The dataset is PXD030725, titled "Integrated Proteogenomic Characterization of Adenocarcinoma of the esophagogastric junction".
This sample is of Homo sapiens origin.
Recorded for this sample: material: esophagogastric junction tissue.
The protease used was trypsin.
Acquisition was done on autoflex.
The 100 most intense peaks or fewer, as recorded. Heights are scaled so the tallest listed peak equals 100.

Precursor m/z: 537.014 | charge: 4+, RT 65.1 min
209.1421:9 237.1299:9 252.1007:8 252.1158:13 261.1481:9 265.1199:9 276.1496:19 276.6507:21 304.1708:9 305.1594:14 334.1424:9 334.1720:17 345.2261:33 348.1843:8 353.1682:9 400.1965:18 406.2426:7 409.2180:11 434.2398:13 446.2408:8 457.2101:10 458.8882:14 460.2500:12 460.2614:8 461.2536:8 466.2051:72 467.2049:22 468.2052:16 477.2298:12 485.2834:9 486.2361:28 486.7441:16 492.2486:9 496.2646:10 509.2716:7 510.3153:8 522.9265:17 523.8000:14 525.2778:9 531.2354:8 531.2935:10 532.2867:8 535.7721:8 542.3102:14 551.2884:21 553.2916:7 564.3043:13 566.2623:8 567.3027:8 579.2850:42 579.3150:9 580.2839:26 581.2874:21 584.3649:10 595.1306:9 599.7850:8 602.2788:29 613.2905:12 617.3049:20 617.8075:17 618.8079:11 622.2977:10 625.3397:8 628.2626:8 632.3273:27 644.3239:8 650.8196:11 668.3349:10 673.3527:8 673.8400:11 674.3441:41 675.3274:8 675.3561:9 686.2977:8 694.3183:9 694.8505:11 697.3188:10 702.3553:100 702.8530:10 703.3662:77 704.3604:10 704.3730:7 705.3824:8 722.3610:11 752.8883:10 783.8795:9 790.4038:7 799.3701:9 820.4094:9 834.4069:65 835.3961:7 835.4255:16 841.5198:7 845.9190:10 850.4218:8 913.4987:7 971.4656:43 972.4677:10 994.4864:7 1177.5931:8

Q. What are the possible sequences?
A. DVHNIYGLYVHMATADGLR, 0.99

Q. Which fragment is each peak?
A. 345.2261 -> y_3; 460.2500 -> y_4; 531.2935 -> y_5; 632.3273 -> y_6; 834.4069 -> y_8; 971.4656 -> y_9; 486.2361 -> y_9++; 617.3049 -> y_11++; 673.8400 -> y_12++; 702.3553 -> y_13++; 783.8795 -> y_14++; 522.9265 -> y_14+++; 644.3239 -> y_17+++; 466.2051 -> b_4; 579.2850 -> b_5; 799.3701 -> b_7; 400.1965 -> b_7++; 477.2298 -> y_9-H2O++; 551.2884 -> a_5; 334.1720 -> internal IYG; 531.2354 -> internal YVHM; 461.2536 -> y_4 13C; 467.2049 -> b_4 13C; 580.2839 -> b_5 13C; 617.8075 -> y_11++ 13C; 702.8530 -> y_13++ 13C; 972.4677 -> y_9 13C

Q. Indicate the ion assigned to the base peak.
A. Assignment for m/z 702.3553: y_13++, i.e. the last 13 residues (GLYVHMATADGLR), charge 2+.